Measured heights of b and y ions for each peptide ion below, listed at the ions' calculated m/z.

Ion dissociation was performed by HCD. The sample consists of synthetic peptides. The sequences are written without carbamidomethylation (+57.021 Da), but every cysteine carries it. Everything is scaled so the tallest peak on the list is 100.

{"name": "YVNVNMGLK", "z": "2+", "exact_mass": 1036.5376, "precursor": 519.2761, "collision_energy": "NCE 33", "peak_list": [[147.113,13,"y1"],[260.197,3,"y2"],[263.139,16,"b2"],[317.218,11,"y3"],[377.182,6,"b3"],[448.259,13,"y4"],[562.302,24,"y5"],[661.370,18,"y6"],[775.413,100,"y7"],[874.482,19,"y8"]]}

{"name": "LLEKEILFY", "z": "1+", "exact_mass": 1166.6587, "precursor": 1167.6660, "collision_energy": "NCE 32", "peak_list": [[182.081,1,"y1"],[227.175,32,"b2"],[329.150,3,"y2"],[356.218,32,"b3"],[484.313,36,"b4"],[613.356,100,"b5"],[726.440,56,"b6"],[812.455,3,"y6"],[839.524,18,"b7"],[986.592,7,"b8"]]}

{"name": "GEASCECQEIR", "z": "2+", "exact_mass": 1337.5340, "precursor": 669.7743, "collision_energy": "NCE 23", "peak_list": [[175.119,39,"y1"],[187.071,45,"b2"],[258.108,35,"b3"],[288.203,23,"y2"],[345.140,23,"b4"],[417.246,23,"y3"],[497.708,24,"y7++"],[505.171,7,"b5"],[541.224,63,"y8++"],[545.304,15,"y4"],[576.742,100,"y9++"],[634.214,12,"b6"],[705.335,38,"y5"],[794.244,5,"b7"],[834.377,42,"y6"],[922.303,5,"b8"],[994.408,43,"y7"],[1051.346,8,"b9"],[1081.440,40,"y8"],[1152.477,20,"y9"],[1164.430,12,"b10"]]}

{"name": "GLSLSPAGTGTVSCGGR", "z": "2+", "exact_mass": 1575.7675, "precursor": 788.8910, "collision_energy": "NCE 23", "peak_list": [[171.113,2,"b2"],[232.140,1,"y2"],[258.145,10,"b3"],[289.162,3,"y3"],[371.229,6,"b4"],[449.193,3,"y4"],[458.261,36,"b5"],[536.225,11,"y5"],[555.314,2,"b6"],[560.264,48,"y12++"],[603.780,26,"y13++"],[626.351,5,"b7"],[635.293,4,"y6"],[660.322,7,"y14++"],[683.372,2,"b8"],[703.838,10,"y15++"],[736.341,3,"y7"],[760.380,1,"y16++"],[784.420,4,"b9"],[793.362,14,"y8"],[841.441,1,"b10"],[894.410,6,"y9"],[942.489,1,"b11"],[951.431,14,"y10"],[1022.468,5,"y11"],[1041.557,2,"b12"],[1119.521,100,"y12"],[1128.589,1,"b13"],[1206.553,26,"y13"],[1288.620,1,"b14"],[1319.637,1,"y14"],[1406.669,1,"y15"]]}